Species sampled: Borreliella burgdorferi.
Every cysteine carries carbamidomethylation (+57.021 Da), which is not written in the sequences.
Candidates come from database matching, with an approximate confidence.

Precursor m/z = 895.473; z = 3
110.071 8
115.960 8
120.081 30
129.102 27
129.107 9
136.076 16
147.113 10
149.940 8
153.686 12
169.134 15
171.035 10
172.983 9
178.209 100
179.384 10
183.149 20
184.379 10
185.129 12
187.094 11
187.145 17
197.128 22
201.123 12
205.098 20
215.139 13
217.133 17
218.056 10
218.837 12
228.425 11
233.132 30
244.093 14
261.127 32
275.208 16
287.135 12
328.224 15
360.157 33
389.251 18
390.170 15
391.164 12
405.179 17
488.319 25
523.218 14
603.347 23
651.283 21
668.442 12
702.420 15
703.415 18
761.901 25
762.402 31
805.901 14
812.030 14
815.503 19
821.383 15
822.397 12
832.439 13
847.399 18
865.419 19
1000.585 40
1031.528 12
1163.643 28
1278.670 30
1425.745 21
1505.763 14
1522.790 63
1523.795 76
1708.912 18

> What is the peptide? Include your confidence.
#1 M[+15.9949]LENFLTILAPFDYGQIVDVNKK	99%

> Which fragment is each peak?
[(120.081, "imm. F"), (129.102, "y_1-H2O"), (136.076, "imm. Y"), (147.113, "y_1"), (185.129, "internal-LA"), (187.145, "internal-LT-CO"), (197.128, "b_2-CH4SO"), (215.139, "internal-LT"), (233.132, "a_2"), (244.093, "internal-EN"), (261.127, "b_2"), (275.208, "y_2"), (328.224, "internal-LTI"), (360.157, "internal-PFD"), (389.251, "y_3"), (390.170, "b_3"), (391.164, "internal-ENF"), (488.319, "y_4"), (523.218, "internal-PFDY"), (603.347, "y_5"), (651.283, "b_5"), (702.420, "y_6"), (761.901, "y_13(2+)"), (762.402, "y_13(2+) M+1"), (815.503, "y_7"), (847.399, "b_7-H2O"), (865.419, "b_7"), (1000.585, "y_9"), (1163.643, "y_10"), (1278.670, "y_11"), (1425.745, "y_12"), (1505.763, "y_13-NH3"), (1522.790, "y_13"), (1523.795, "y_13 M+1")]

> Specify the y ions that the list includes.
y1, y2, y3, y4, y5, y6, y7, y9, y10, y11, y12 and y13.